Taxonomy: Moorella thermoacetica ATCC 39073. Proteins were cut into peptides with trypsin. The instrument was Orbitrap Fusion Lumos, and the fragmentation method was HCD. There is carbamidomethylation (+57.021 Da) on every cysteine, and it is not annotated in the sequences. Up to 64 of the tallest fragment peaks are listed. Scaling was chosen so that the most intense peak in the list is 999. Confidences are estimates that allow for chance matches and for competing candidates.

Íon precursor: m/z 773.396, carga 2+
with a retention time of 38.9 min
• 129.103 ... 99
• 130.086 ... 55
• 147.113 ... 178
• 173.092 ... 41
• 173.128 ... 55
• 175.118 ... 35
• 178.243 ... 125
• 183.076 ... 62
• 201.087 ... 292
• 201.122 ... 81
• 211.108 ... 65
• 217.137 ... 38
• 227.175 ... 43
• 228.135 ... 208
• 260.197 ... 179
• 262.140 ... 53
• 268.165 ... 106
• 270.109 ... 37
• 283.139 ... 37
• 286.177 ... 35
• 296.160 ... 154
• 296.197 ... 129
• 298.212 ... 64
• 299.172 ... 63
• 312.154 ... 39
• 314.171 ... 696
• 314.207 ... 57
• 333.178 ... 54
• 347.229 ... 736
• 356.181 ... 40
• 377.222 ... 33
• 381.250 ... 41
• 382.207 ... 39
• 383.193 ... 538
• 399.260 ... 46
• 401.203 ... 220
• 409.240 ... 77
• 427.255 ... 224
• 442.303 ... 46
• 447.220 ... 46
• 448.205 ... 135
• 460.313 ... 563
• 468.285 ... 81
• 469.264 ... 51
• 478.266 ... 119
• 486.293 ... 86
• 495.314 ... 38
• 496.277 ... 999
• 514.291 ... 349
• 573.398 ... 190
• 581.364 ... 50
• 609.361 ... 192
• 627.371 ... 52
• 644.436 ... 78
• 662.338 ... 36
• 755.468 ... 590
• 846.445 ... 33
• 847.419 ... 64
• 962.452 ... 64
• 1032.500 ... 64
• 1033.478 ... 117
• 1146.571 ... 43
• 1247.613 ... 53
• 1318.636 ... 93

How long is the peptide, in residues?
15 amino acid residues.

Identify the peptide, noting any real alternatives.
VQATLADGQTIN(deam)ADK
Estimated confidence: strong

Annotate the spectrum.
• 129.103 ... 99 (y1-H2O)
• 130.086 ... 55 (y1-NH3)
• 147.113 ... 178 (y1)
• 173.092 ... 41 (unassigned)
• 173.128 ... 55 (unassigned)
• 175.118 ... 35 (unassigned)
• 178.243 ... 125 (unassigned)
• 183.076 ... 62 (unassigned)
• 201.087 ... 292 (unassigned)
• 201.122 ... 81 (unassigned)
• 211.108 ... 65 (b2-NH3)
• 217.137 ... 38 (unassigned)
• 227.175 ... 43 (unassigned)
• 228.135 ... 208 (b2)
• 260.197 ... 179 (unassigned)
• 262.140 ... 53 (y2)
• 268.165 ... 106 (internal-ATL-H2O)
• 270.109 ... 37 (unassigned)
• 283.139 ... 37 (unassigned)
• 286.177 ... 35 (internal-ATL)
• 296.160 ... 154 (unassigned)
• 296.197 ... 129 (unassigned)
• 298.212 ... 64 (unassigned)
• 299.172 ... 63 (b3)
• 312.154 ... 39 (unassigned)
• 314.171 ... 696 (unassigned)
• 314.207 ... 57 (unassigned)
• 333.178 ... 54 (y3)
• 347.229 ... 736 (unassigned)
• 356.181 ... 40 (unassigned)
• 377.222 ... 33 (unassigned)
• 381.250 ... 41 (unassigned)
• 382.207 ... 39 (b4-H2O)
• 383.193 ... 538 (b4-NH3)
• 399.260 ... 46 (unassigned)
• 401.203 ... 220 (internal-TLAD)
• 409.240 ... 77 (unassigned)
• 427.255 ... 224 (unassigned)
• 442.303 ... 46 (unassigned)
• 447.220 ... 46 (unassigned)
• 448.205 ... 135 (y4)
• 460.313 ... 563 (unassigned)
• 468.285 ... 81 (unassigned)
• 469.264 ... 51 (unassigned)
• 478.266 ... 119 (unassigned)
• 486.293 ... 86 (unassigned)
• 495.314 ... 38 (unassigned)
• 496.277 ... 999 (b5-NH3)
• 514.291 ... 349 (unassigned)
• 573.398 ... 190 (unassigned)
• 581.364 ... 50 (unassigned)
• 609.361 ... 192 (unassigned)
• 627.371 ... 52 (unassigned)
• 644.436 ... 78 (unassigned)
• 662.338 ... 36 (y6)
• 755.468 ... 590 (unassigned)
• 846.445 ... 33 (unassigned)
• 847.419 ... 64 (y8)
• 962.452 ... 64 (y9)
• 1032.500 ... 64 (unassigned)
• 1033.478 ... 117 (y10)
• 1146.571 ... 43 (y11)
• 1247.613 ... 53 (y12)
• 1318.636 ... 93 (unassigned)

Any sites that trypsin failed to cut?
No missed sites.

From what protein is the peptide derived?
Dihydrolipoyl dehydrogenase (Moth_1763, Q2RHM5), residues 245 to 259.

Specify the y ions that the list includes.
y1, y2, y3, y4, y6, y8, y9, y10, y11 and y12.